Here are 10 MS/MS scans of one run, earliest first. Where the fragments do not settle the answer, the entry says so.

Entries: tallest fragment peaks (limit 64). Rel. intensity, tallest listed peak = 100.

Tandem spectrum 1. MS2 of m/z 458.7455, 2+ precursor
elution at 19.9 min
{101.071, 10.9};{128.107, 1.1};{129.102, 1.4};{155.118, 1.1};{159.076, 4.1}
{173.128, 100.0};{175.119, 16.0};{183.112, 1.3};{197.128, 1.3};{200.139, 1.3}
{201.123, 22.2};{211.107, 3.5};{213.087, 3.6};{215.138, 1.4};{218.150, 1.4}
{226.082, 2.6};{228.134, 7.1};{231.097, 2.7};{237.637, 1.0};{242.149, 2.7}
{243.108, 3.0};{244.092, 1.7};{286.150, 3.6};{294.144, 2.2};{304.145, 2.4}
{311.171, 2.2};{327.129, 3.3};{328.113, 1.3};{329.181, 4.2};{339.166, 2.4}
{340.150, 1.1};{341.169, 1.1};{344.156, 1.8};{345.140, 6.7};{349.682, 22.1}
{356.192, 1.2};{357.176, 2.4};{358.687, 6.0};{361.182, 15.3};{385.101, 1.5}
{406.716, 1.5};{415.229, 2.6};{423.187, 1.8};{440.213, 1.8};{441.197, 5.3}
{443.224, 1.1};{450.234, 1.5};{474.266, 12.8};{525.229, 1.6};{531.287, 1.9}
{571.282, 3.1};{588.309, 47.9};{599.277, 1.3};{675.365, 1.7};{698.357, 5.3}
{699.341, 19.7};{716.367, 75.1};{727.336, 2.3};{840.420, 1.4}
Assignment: SLQNLE(cam)R 0.90
Calculated mass: 915.4774 Da; Observed mass: 915.476 Da
Fragment annotation: imm. Q = 101.071 | a_2 = 173.128 | y_1 = 175.119 | b_2-H2O = 183.112 | int(NL-CO) = 200.139 | b_2 = 201.123 | int(NL) = 228.134 | int(LQ) = 242.149 | int(QN) = 243.108 | b_3-H2O = 311.171 | b_3 = 329.181 | y_2-NH3 = 344.156 | y_5-H2O²⁺ = 349.682 | int(LQN) = 356.192 | y_5²⁺ = 358.687 | y_2 = 361.182 | y_6-NH3²⁺ = 406.716 | y_6²⁺ = 415.229 | b_4 = 443.224 | p-NH3²⁺ = 450.234 | y_3 = 474.266 | y_4-NH3 = 571.282 | y_4 = 588.309 | y_5-H2O = 698.357 | y_5-NH3 = 699.341 | y_5 = 716.367

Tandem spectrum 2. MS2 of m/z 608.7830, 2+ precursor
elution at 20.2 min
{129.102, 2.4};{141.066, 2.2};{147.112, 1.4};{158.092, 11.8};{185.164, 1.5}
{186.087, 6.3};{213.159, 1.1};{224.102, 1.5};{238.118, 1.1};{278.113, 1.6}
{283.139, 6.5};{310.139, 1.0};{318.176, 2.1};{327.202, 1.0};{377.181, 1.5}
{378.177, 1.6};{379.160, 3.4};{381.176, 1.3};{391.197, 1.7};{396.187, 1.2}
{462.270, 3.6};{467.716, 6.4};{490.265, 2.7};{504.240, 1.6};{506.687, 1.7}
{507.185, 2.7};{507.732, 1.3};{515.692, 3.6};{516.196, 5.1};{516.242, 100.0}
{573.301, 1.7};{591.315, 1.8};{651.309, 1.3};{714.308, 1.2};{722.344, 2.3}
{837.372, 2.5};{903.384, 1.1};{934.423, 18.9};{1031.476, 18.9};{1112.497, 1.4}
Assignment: NAPPDAFE(cam)GNK 0.75; else something unlisted 0.25
Observed mass: 1215.551 Da
Fragment annotation: y_1-H2O = 129.102 | y_1 = 147.112 | a_2 = 158.092 | b_2 = 186.087 | b_3 = 283.139 | int(PPD) = 310.139 | y_3 = 318.176 | int(APPD) = 381.176 | y_8²⁺ = 467.716 | y_4 = 504.240 | y_9-NH3²⁺ = 507.732 | y_9²⁺ = 516.242 | y_5 = 651.309 | int(PPDAFE(cam)) = 714.308 | y_6 = 722.344 | y_7 = 837.372 | y_8 = 934.423 | y_9 = 1031.476

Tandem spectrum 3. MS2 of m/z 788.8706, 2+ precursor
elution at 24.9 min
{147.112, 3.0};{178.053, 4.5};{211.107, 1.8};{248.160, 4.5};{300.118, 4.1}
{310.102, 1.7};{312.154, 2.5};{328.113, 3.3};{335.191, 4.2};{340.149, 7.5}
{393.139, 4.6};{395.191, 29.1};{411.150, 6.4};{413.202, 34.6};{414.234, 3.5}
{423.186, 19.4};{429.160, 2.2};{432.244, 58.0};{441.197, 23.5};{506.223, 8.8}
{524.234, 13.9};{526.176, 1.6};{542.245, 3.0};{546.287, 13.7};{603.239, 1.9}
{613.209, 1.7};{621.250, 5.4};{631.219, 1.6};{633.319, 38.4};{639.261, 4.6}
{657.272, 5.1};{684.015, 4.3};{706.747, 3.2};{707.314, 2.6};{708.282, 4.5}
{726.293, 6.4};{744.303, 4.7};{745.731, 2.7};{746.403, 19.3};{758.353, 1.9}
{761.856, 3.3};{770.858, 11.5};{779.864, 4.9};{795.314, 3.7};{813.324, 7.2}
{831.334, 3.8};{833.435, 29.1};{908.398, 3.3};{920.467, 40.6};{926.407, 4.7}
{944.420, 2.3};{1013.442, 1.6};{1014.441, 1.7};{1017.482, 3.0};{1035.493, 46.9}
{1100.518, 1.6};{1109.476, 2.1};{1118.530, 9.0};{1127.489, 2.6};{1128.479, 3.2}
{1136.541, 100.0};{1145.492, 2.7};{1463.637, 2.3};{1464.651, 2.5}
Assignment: LN(-nh3)ETTDSSISNPSTK 0.70; else something unlisted 0.30
Observed mass: 1575.727 Da
Fragment annotation: y_1 = 147.112 | b_2 = 211.107 | y_2 = 248.160 | int(N(-nh3)ET-H2O) = 310.102 | a_3 = 312.154 | int(N(-nh3)ET) = 328.113 | y_3 = 335.191 | b_3 = 340.149 | a_4 = 413.202 | y_4-H2O = 414.234 | b_4-H2O = 423.186 | int(N(-nh3)ETT) = 429.160 | y_4 = 432.244 | b_4 = 441.197 | b_5-H2O = 524.234 | b_5 = 542.245 | y_5 = 546.287 | y_6 = 633.319 | b_6-H2O = 639.261 | b_6 = 657.272 | b_7-H2O = 726.293 | b_7 = 744.303 | y_7 = 746.403 | p-H2O²⁺ = 779.864 | b_8-H2O = 813.324 | b_8 = 831.334 | y_8 = 833.435 | y_9 = 920.467 | b_9-H2O = 926.407 | b_9 = 944.420 | b_10-H2O = 1013.442 | b_10-H2O+i = 1014.441 | y_10-H2O = 1017.482 | y_10 = 1035.493 | y_11-H2O = 1118.530 | b_11-H2O = 1127.489 | y_11 = 1136.541 | b_11 = 1145.492 | y_14 = 1463.637 | y_14+i = 1464.651

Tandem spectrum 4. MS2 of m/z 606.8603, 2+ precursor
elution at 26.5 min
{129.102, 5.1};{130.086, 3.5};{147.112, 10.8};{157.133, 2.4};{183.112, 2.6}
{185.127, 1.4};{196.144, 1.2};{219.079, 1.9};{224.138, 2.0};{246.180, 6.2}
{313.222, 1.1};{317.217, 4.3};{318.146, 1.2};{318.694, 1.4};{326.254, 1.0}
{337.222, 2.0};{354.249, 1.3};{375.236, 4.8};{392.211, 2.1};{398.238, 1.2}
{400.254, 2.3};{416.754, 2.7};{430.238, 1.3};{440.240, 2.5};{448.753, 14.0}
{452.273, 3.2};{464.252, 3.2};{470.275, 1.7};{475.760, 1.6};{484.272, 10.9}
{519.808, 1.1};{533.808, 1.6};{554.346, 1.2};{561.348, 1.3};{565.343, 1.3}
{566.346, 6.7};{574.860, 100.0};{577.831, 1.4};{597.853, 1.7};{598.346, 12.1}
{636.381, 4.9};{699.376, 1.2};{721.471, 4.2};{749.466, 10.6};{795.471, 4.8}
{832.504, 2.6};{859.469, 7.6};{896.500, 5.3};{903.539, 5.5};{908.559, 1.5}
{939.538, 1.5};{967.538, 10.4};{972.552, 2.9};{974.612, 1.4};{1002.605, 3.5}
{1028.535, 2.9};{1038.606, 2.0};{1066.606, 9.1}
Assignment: AKLPNAIM(cam)AVK 0.25; else something unlisted 0.75
Observed mass: 1211.706 Da
Fragment annotation: y_1-H2O = 129.102 | y_1-NH3 = 130.086 | y_1 = 147.112 | b_2-NH3 = 183.112 | y_2 = 246.180 | b_3 = 313.222 | y_3 = 317.217 | b_8-NH3²⁺ = 440.240 | b_8²⁺ = 448.753 | b_9-NH3²⁺ = 475.760 | b_9²⁺ = 484.272 | b_10²⁺ = 533.808 | p-H2O²⁺ = 597.853 | p-NH3²⁺ = 598.346 | b_8 = 896.500 | a_9 = 939.538 | b_9 = 967.538 | a_10 = 1038.606 | b_10 = 1066.606

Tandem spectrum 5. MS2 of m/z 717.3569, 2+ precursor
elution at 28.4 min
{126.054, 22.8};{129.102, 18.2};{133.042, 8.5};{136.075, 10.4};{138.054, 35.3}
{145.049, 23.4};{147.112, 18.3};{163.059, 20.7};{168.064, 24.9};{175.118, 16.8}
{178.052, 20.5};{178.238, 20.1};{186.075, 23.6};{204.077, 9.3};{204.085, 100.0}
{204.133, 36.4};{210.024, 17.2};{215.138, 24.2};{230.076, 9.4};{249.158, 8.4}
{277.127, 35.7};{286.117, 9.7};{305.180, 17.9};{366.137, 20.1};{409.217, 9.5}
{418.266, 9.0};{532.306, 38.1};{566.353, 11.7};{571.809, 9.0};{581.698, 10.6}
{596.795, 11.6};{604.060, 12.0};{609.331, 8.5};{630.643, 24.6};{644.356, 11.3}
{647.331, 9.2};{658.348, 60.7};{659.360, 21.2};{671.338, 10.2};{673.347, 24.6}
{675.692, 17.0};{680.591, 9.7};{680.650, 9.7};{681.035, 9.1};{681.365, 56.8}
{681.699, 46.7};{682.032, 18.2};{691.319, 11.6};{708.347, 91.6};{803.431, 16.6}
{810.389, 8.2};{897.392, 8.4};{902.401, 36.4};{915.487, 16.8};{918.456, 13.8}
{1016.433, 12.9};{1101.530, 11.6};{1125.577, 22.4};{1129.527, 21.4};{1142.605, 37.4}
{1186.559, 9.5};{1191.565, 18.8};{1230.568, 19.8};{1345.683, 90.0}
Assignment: ELC(cam)LDRN(deam)NLTGK 0.98
Calculated mass: 1432.6980 Da; Observed mass: 1432.699 Da
Fragment annotation: y_1-H2O = 129.102 | imm. C(cam) = 133.042 | y_1 = 147.112 | y_2 = 204.133 | a_2 = 215.138 | y_3 = 305.180 | y_4 = 418.266 | y_5 = 532.306 | y_6 = 647.331 | p-H2O²⁺ = 708.347 | y_7 = 803.431 | b_7 = 902.401 | y_8 = 918.456 | b_8 = 1016.433 | a_9 = 1101.530 | b_9 = 1129.527 | y_10 = 1191.565 | b_10 = 1230.568

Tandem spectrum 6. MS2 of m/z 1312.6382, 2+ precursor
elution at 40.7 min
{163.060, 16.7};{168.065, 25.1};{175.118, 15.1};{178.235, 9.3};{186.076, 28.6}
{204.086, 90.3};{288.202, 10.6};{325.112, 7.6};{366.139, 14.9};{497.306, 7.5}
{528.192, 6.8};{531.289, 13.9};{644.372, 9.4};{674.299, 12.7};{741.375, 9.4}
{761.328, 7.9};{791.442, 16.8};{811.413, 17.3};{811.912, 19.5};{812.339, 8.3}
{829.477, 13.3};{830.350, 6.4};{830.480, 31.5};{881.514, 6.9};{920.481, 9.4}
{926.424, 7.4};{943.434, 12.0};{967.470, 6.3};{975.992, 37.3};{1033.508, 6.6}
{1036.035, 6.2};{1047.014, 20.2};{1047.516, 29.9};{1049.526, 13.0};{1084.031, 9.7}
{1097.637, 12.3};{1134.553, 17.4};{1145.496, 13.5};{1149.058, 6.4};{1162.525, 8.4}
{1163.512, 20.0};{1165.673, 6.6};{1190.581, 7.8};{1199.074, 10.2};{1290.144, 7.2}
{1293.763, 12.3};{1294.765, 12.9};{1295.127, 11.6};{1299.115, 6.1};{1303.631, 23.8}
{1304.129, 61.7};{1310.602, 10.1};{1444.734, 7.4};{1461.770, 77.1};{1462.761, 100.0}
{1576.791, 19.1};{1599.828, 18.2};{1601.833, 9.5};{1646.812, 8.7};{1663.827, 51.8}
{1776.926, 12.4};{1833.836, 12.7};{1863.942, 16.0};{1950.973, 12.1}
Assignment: LNETTDSSISNPSTKQ(deam)EFLNEIR 0.70; else LNETTDSSISN(deam)PSTKQEFLNEIR 0.30
Observed mass: 2623.262 Da
Fragment annotation, assuming the first: y_1 = 175.118 | y_2 = 288.202 | y_4 = 531.289 | y_5 = 644.372 | b_6 = 674.299 | b_7 = 761.328 | y_6 = 791.442 | b_8-H2O = 830.350 | y_7 = 920.481 | b_9-H2O = 943.434 | y_17-NH3²⁺ = 967.470 | y_17²⁺ = 975.992 | y_18²⁺ = 1033.508 | y_8 = 1049.526 | y_19²⁺ = 1084.031 | y_20²⁺ = 1134.553 | b_11-NH3 = 1145.496 | b_11 = 1162.525 | y_21²⁺ = 1199.074 | p-H2O²⁺ = 1303.631 | p-NH3²⁺ = 1304.129 | y_12-H2O = 1444.734 | y_12 = 1462.761 | y_13 = 1576.791 | y_14-NH3 = 1646.812 | y_14 = 1663.827 | y_15 = 1776.926 | b_17 = 1833.836 | y_16 = 1863.942 | y_17 = 1950.973

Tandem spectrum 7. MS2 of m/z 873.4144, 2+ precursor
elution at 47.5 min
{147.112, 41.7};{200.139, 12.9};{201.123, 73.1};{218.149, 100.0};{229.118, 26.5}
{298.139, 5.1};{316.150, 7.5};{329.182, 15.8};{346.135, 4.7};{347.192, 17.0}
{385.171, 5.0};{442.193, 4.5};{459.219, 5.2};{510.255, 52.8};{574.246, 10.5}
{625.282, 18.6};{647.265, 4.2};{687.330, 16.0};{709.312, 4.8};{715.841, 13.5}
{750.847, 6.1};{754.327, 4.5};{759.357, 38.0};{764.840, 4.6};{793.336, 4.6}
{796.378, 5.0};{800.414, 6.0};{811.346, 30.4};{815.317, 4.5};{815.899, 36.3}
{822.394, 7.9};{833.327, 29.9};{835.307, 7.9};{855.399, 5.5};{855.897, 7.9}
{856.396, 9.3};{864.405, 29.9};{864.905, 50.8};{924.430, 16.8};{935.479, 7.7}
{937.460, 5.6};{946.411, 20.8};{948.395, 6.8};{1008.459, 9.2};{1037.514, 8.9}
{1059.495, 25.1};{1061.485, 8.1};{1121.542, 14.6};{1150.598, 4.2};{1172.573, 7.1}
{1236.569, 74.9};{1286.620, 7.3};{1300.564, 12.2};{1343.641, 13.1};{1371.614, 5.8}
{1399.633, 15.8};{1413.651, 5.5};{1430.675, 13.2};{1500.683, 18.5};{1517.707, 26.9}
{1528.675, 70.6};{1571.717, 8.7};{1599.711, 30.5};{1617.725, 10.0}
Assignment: none found
Observed mass: 1744.814 Da

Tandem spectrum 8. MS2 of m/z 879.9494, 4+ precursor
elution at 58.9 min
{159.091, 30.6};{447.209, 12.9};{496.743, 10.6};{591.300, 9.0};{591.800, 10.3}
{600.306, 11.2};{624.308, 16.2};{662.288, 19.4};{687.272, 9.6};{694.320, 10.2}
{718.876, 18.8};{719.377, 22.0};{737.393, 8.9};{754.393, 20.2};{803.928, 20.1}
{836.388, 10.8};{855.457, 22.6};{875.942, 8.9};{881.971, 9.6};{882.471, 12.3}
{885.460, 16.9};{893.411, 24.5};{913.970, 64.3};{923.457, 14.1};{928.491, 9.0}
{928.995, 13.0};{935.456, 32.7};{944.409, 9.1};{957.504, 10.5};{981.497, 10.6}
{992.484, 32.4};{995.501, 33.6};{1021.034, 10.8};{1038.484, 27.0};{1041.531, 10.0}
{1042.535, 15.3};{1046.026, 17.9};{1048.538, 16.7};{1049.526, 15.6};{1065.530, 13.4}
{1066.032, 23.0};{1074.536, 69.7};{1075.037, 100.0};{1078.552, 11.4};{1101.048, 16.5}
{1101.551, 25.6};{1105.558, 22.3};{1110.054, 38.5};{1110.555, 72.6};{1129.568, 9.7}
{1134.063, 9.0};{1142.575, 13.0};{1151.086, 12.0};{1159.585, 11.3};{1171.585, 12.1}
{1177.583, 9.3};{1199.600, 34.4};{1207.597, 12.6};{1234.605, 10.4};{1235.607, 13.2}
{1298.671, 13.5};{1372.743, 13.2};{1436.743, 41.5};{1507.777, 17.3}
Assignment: LLKPDSSNWSAVAGTYGYVAPELAYAM(cam)KVTEK 0.10; else LLKPDSSNWSAVAGTYGYVAPELAYAMK(cam)VTEK 0.10; else LLKPDSSNWSAVAGTYGYVAPELAYAMKVTE(cam)K 0.10; else LLKPDSSNWSAVAGTYGYVAPE(cam)LAYAMKVTEK 0.05; else something unlisted 0.65
Observed mass: 3515.768 Da
Fragment annotation, assuming the first: imm. W = 159.091 | b_11-H2O²⁺ = 591.300 | b_11-H2O²⁺+i = 591.800 | b_11²⁺ = 600.306 | int(PDSSNW) = 687.272 | y_12²⁺ = 718.876 | y_12²⁺+i = 719.377 | y_13²⁺ = 754.393 | y_14²⁺ = 803.928 | b_8 = 855.457 | y_15²⁺ = 885.460 | y_16²⁺ = 913.970 | y_17²⁺ = 995.501 | b_9 = 1041.531 | y_18²⁺ = 1046.026 | y_19-H2O²⁺ = 1065.530 | y_19-NH3²⁺ = 1066.032 | y_19²⁺ = 1074.536 | y_19²⁺+i = 1075.037 | y_20-H2O²⁺ = 1101.048 | y_20-NH3²⁺ = 1101.551 | y_20²⁺ = 1110.054 | b_10-H2O = 1110.555 | y_21²⁺ = 1159.585 | b_11 = 1199.600 | b_12 = 1298.671 | y_12 = 1436.743 | y_13 = 1507.777

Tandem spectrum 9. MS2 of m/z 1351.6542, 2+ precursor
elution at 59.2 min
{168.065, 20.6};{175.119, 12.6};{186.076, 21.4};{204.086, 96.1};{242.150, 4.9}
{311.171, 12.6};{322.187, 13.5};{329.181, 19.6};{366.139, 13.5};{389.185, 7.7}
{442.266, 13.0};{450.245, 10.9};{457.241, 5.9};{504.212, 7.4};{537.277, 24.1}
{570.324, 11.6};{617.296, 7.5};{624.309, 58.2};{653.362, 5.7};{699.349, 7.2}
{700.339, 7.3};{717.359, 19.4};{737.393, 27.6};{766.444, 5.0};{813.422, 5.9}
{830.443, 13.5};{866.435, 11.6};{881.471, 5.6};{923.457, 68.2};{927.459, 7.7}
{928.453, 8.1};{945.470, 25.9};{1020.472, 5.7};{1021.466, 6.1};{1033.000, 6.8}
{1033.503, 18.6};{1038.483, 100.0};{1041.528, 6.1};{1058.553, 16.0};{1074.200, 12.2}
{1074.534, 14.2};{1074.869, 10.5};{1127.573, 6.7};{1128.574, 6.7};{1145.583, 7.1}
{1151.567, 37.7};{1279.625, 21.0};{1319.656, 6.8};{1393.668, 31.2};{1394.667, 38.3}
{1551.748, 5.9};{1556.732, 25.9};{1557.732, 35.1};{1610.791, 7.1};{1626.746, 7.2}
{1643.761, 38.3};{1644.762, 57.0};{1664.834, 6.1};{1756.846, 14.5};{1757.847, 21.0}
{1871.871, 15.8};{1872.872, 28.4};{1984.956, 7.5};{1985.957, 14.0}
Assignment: LSQLQM(ox)LDLSYNQLDGEISSQFR selected as M+1 0.70; else LSQLQM(ox)LDLSYN(deam)QLDGEISSQFR 0.20
Observed mass: 2701.294 Da (M+1 peak)
Fragment annotation, assuming the first: y_1 = 175.119 | int(QL) = 242.150 | b_3-H2O = 311.171 | y_2 = 322.187 | b_3 = 329.181 | int(LQM(ox)) = 389.185 | b_4 = 442.266 | y_3 = 450.245 | int(SQLQ) = 457.241 | int(QM(ox)LD) = 504.212 | y_4 = 537.277 | b_5 = 570.324 | y_5 = 624.309 | b_6-CH4SO = 653.362 | b_6-H2O = 699.349 | b_6-NH3 = 700.339 | b_6 = 717.359 | y_6 = 737.393 | b_7-CH4SO = 766.444 | b_7-NH3 = 813.422 | b_7 = 830.443 | y_7 = 866.435 | b_8-CH4SO = 881.471 | y_8 = 923.457 | b_8-H2O = 927.459 | b_8 = 945.470 | y_9-H2O = 1020.472 | y_9-NH3 = 1021.466 | y_9 = 1038.483 | b_9-NH3 = 1041.528 | b_9 = 1058.553 | b_10-H2O = 1127.573 | b_10-H2O+i = 1128.574 | b_10 = 1145.583 | y_10 = 1151.567 | y_11 = 1279.625 | y_12 = 1393.668 | y_12+i = 1394.667 | y_13 = 1556.732 | y_13+i = 1557.732 | y_14-NH3 = 1626.746 | y_14 = 1643.761 | y_14+i = 1644.762 | y_15 = 1756.846 | y_15+i = 1757.847 | y_16 = 1871.871 | y_16+i = 1872.872 | y_17 = 1984.956 | y_17+i = 1985.957

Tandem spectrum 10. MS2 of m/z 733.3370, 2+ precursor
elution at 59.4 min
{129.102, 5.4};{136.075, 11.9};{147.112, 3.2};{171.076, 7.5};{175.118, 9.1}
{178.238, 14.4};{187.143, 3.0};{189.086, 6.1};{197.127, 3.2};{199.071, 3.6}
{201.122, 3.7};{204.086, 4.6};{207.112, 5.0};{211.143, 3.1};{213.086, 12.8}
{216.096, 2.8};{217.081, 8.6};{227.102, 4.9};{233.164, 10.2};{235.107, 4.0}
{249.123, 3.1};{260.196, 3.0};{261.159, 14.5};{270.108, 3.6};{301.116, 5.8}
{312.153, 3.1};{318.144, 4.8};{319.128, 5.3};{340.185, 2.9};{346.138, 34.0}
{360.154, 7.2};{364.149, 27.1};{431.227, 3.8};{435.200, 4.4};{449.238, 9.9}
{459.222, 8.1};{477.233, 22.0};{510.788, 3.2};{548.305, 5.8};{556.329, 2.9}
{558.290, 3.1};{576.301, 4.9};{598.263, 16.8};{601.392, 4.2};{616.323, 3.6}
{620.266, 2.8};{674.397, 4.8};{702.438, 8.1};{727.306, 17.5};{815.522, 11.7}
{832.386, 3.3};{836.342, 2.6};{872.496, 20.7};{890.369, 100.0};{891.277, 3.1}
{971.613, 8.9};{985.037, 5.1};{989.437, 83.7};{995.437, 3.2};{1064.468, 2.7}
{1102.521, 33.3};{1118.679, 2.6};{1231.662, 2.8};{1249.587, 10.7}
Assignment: N(deam)TFLVYEYMER 0.99
Calculated mass: 1464.6595 Da; Observed mass: 1464.659 Da
Fragment annotation: imm. Y = 136.075 | y_1 = 175.118 | a_2 = 189.086 | b_2-H2O = 199.071 | b_2 = 217.081 | int(FL-CO) = 233.164 | int(TF) = 249.123 | int(FL) = 261.159 | b_3-H2O = 346.138 | b_3 = 364.149 | y_3 = 435.200 | a_4 = 449.238 | b_4-H2O = 459.222 | b_4 = 477.233 | a_5 = 548.305 | b_5-H2O = 558.290 | b_5 = 576.301 | y_4 = 598.263 | y_5 = 727.306 | y_6 = 890.369 | y_7 = 989.437 | y_8 = 1102.521 | y_9 = 1249.587

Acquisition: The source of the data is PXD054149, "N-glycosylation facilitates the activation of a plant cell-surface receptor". Biological source: Arabidopsis thaliana. Protease for the digest: trypsin. Instrument and fragmentation method: Orbitrap Fusion Lumos, HCD.